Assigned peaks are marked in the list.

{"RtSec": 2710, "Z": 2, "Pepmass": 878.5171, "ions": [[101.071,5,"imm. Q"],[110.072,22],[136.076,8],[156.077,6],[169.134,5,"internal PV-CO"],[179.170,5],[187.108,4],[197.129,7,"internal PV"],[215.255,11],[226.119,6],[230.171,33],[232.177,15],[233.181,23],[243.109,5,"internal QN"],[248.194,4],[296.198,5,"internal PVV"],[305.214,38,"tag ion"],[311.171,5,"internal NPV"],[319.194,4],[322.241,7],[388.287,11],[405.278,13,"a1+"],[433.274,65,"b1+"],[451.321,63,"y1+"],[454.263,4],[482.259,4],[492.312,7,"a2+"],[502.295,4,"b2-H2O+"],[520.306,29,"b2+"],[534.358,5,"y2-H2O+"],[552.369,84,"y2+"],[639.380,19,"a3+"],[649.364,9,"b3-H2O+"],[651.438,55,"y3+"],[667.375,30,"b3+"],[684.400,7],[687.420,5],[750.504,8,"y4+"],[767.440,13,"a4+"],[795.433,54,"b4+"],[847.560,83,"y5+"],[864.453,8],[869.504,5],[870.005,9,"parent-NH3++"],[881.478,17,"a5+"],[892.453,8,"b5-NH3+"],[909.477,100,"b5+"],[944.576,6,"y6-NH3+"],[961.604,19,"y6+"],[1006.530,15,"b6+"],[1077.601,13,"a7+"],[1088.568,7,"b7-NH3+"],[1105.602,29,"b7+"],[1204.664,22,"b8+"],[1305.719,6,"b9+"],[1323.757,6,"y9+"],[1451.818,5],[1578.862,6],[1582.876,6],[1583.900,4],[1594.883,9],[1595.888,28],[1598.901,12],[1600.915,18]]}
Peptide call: (tmtpro)-QSFQNPVVTK(tmtpro)
Match probability: 99%
Competing matches: n/a
PTMs: a TMTpro tag on the N-terminus and a TMTpro tag on K10
Monoisotopic mass: 1755.0176 Da
Share of listed intensity explained: 76%
Bonds covered: 9 of 9
From protein: E3 ubiquitin-protein ligase RNF113A (RNF113A, O15541)
Organism: Homo sapiens
Observed mass: 1755.020 Da
Residues whose order the peaks leave open: none

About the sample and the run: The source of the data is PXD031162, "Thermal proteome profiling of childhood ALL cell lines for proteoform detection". In terms of species, the sample is from Homo sapiens. Sample details: material: cells; health: childhood B cell precursor acute lymphoblastic leukemia; extract: soluble protein after heat treatment; fraction: 55. Protease used: trypsin. Instrument: Q Exactive HF; fragmentation: HCD.